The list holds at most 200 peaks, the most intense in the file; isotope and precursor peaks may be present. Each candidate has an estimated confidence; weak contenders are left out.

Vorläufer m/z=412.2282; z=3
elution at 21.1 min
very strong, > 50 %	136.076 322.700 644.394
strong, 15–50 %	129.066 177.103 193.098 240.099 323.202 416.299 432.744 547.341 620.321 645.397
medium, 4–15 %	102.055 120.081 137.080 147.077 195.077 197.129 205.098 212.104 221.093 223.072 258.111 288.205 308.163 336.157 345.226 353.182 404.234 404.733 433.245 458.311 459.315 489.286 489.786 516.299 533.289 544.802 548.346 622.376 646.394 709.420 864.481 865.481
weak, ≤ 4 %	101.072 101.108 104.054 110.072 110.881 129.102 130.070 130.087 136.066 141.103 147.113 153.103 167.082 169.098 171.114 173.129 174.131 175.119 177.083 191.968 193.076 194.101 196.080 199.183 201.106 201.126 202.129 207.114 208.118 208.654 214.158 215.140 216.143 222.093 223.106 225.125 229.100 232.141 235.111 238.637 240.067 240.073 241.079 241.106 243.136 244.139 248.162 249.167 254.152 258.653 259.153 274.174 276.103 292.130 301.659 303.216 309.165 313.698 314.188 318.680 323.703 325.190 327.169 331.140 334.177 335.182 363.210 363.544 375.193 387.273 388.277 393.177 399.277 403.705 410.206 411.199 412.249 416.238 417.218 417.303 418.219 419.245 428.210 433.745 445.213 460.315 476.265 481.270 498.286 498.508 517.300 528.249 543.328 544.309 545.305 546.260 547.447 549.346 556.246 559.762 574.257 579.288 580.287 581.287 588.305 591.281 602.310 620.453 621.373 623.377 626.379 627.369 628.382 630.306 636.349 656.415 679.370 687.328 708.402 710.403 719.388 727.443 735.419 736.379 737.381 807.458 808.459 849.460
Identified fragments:
mz,ion
101.072,Q immonium
101.108,K immonium
102.055,a1
104.054,M immonium
129.102,y1-H2O
130.087,y1-NH3
136.076,Y immonium
137.080,Y immonium 13C
147.113,y1
171.114,int. LG
193.098,int. GY-CO
194.101,int. GY-CO 13C
201.106,int. PM-CO
208.654,y3²⁺
221.093,int. GY
229.100,int. PM
240.099,b2-H2O
258.111,b2
274.174,y4²⁺
303.216,y2
314.188,y5-NH3²⁺
322.700,y5²⁺
323.202,y5²⁺ 13C
323.703,y5²⁺ 13C2
334.177,int. LGY
335.182,int. LGY 13C
353.182,b3-H2O
399.277,y3-NH3
404.234,y6²⁺
404.733,y6²⁺ 13C
410.206,b4-H2O
416.299,y3
417.303,y3 13C
432.744,y7²⁺
433.245,y7²⁺ 13C
433.745,y7²⁺ 13C2
489.286,y8²⁺
489.786,y8²⁺ 13C
498.286,int. PMLR
544.802,y9-NH3²⁺
545.305,y9-NH3²⁺ 13C
547.341,y4
548.346,y4 13C
549.346,y4 13C2
574.257,b5-NH3
591.281,b5
627.369,y5-NH3
644.394,y5
645.397,y5 13C
646.394,y5 13C2
807.458,y6
808.459,y6 13C
864.481,y7
865.481,y7 13C
Ranked matches:
* EQLGYPMLRK, 99%
Molecular formula: C55H91N15O15S
Calculated monoisotopic mass: 1233.6540 Da
Mass error: +7.1 ppm
Bond coverage: 8 of 9
Protein: Glycine--tRNA ligase alpha subunit (glyQ, Q72AU2)
Position in protein: 280-289
Measured neutral mass: 1233.663 Da

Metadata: The study covers Nitratidesulfovibrio vulgaris str. Hildenborough and Methanococcus maripaludis S2. Conditions of this sample: material: whole cells; medium: CCMA medium, anaerobic, 37 °C; time: stationary phase. Digestion enzyme: trypsin. Fragmentation: HCD; instrument: Orbitrap Exploris 480.